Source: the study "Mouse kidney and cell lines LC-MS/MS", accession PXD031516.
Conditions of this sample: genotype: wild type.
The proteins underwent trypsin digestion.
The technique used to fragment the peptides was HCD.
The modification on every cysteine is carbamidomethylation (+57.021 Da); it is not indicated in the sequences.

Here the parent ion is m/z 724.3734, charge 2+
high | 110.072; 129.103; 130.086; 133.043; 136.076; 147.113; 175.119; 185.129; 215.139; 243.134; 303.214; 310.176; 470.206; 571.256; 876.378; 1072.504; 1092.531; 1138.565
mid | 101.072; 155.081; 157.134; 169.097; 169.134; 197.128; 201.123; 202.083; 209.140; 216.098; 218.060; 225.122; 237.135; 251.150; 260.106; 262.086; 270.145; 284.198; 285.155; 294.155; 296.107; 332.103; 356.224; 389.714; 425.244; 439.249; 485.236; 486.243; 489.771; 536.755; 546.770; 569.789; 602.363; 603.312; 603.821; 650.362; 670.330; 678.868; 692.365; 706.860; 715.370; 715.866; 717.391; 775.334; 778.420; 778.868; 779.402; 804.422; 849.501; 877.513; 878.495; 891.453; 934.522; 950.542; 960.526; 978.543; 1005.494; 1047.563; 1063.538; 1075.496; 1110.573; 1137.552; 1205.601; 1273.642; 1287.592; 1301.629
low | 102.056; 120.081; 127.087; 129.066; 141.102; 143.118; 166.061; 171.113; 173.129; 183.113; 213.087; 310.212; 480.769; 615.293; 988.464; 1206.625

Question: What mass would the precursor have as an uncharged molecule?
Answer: 1446.732 Da, found by subtracting 1.00728 from the m/z and multiplying the difference by 2.

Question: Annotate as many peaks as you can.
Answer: y1 at 147.113; y2 at 310.176; y3 at 470.206; y4 at 571.256; y9 at 1137.552; b2 at 155.081; b6 at 650.362; b7 at 778.420; b7^2 at 389.714; b8^2 at 439.249; b9 at 978.543; b9^2 at 489.771; b10 at 1138.565; b10^2 at 569.789; b11 at 1301.629; y1-H2O at 129.103; y1-NH3 at 130.086; b3-NH3 at 294.155; b9-H2O at 960.526; b9-H2O^2 at 480.769; a2 at 127.087; a9 at 950.542; a10 at 1110.573; a11 at 1273.642; precursor-H2O^2 at 715.370; Imm-Q at 101.072; Imm-E at 102.056; Imm-C(cam) at 133.043; Imm-Y at 136.076; precursor-H2O^2 iso1 at 715.866

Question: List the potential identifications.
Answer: GPRPLEQVTCYK
Chance of being right: 99%

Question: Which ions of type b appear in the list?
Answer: b2, b6, b7, b8, b9, b10 and b11.

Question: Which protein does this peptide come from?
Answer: Cleavage and polyadenylation specificity factor subunit 4 (Cpsf4, Q8BQZ5), residues 178 to 189.

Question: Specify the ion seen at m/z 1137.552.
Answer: The signal at m/z 1137.552 is annotated y9: the last 9 residues (PLEQVTCYK), charge 1+.

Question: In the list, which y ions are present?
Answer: y1, y2, y3, y4 and y9.